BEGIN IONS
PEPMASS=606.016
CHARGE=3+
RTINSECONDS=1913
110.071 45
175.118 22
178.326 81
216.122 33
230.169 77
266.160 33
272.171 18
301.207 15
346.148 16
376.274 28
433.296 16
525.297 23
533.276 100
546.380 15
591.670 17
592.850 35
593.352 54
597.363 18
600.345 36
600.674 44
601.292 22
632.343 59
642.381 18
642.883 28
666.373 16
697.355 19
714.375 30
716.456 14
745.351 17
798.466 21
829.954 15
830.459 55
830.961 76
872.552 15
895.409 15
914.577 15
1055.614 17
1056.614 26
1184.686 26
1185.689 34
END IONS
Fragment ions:
175.118 → y(1) +R
272.171 → y(2) +P
716.456 → y(4) +SK[TMT6plex]
872.552 → y(6) +GV
1184.686 → y(9) +PNT
592.850 → y(9)++
642.381 → y(10)++ +V
533.276 → b(3) +[TMT6plex]-STD
632.343 → b(4) +V
600.345 → precursor-NH3+++
230.169 → intact tag
642.883 → y(10)++ isotope
1185.689 → y(9) isotope
Best match: [TMT6plex]-STDVPNTGVSK[TMT6plex]PR (0.99)
Mods: a TMT 6/10/11-plex tag on the N-terminus and a TMT 6/10/11-plex tag on K11; Share of listed intensity explained: 38%; Cleavages seen: 6 of 12; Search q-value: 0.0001; From protein: Plakophilin-4 (PKP4, Q99569); Residues: 92-104

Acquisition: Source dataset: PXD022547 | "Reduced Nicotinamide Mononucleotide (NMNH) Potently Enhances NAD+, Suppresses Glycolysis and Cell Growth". organism=Homo sapiens. The sample: material: cultured cells. Peptides were produced with trypsin as the protease. Precursors were fragmented using HCD; instrument: Orbitrap Fusion Lumos.